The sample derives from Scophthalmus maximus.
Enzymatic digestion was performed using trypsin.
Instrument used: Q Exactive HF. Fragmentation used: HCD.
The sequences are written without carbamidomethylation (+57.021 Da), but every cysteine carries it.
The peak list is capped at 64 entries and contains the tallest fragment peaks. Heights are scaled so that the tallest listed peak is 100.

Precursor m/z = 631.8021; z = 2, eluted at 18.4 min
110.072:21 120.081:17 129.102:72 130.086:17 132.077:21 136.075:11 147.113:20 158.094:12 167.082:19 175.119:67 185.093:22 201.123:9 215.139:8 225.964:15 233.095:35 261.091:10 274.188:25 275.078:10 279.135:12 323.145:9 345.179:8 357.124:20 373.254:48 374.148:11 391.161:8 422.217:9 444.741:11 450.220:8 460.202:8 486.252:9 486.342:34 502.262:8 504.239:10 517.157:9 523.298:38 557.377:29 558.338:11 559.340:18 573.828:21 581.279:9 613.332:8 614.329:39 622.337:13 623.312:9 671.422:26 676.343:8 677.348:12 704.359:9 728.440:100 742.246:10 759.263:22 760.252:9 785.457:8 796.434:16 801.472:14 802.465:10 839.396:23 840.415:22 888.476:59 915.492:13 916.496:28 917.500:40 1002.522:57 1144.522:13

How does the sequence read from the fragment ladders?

Charge 2+ and m/z 631.8021 put the neutral mass of the precursor at 1261.590 Da.

y ions: C-terminus first, starting mass water plus a proton (19.018):
y1 175.119: +156.101 = R
y2 274.188: +99.069 = V
y3 373.254: +99.066 = V
y4 486.342: +113.088 = L/I
y5 557.377: +71.035 = A
y6 671.422: +114.045 = N
y7 728.440: +57.018 = G
y8 888.476: +160.036 = C(+57.02)
y9 1002.522: +114.046 = N
Subtract the last y ion from the whole peptide (MH+): 260.07 = a mass that would fit E + M

Combined: [260.07]NCGNALVVR. These steps give only the mass of each gap. I and L are not distinguished.

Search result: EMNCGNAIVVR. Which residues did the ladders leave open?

Gap 260.07 -> EM (260.083)
Peptide mass: 1261.591 Da (calculated).

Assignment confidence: 0.99
Fragment annotation: y1 175.12 | y2 274.19 | y3 373.25 | y4 486.34 | y5 557.38 | y6 671.42 | y7 728.44 | y8 888.48 | y8²⁺ 444.74 | y9 1002.52 | b2 261.09 | y1-NH3 158.09 | b3-H2O 357.12 | b4-H2O 517.16 | b7-H2O 759.26 | b7-NH3 760.25 | a2 233.10
Looks chimeric with: DTKDEIAAVAAR, charge 2, m/z 630.33; its peaks: b3 345.18 | b4 460.20 | y6 558.34 | y9 915.49